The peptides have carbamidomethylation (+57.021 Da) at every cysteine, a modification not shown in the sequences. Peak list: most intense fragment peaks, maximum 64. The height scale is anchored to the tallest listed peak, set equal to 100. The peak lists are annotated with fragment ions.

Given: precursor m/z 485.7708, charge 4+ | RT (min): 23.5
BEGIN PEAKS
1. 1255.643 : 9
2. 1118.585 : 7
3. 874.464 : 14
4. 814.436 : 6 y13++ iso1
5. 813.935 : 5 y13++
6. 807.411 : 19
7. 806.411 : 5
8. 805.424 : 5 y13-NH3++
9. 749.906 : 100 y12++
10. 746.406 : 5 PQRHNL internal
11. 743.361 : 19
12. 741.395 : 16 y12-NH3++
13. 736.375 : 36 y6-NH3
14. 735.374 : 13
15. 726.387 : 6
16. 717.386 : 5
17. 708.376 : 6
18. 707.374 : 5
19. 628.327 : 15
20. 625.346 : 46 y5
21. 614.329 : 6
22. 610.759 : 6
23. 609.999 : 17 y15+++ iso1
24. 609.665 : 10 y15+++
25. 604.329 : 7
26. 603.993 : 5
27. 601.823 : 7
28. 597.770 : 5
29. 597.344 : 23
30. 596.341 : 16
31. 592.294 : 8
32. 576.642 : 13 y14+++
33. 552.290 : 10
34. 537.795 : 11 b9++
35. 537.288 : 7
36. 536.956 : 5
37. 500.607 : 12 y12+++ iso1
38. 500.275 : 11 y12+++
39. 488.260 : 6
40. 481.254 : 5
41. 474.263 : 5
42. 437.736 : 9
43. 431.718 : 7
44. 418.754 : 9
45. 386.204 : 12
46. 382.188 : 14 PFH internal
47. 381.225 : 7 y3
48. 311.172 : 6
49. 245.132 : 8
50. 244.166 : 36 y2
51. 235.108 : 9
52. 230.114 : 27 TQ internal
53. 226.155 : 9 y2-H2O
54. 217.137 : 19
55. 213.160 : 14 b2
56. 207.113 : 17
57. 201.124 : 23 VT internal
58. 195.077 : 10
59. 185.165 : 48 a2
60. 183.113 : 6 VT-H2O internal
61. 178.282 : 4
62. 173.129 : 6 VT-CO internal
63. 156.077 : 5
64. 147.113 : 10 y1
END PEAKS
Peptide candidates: {"IVTQPQRHNLQPFHPK": 0.99}
PTMs: none
Molecular formula: C88H138N28O22
Explained intensity: 58%
From protein: Rap guanine nucleotide exchange factor 6 (RAPGEF6, Q8TEU7)
Organism: Homo sapiens

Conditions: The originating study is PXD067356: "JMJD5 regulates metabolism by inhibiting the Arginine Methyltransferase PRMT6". Organisms in this study: Homo sapiens and Mus musculus. Recorded for this sample: genotype: JMJD5 catalytically dead mutant. The digesting enzyme was trypsin. Setup: Orbitrap Fusion Lumos, HCD.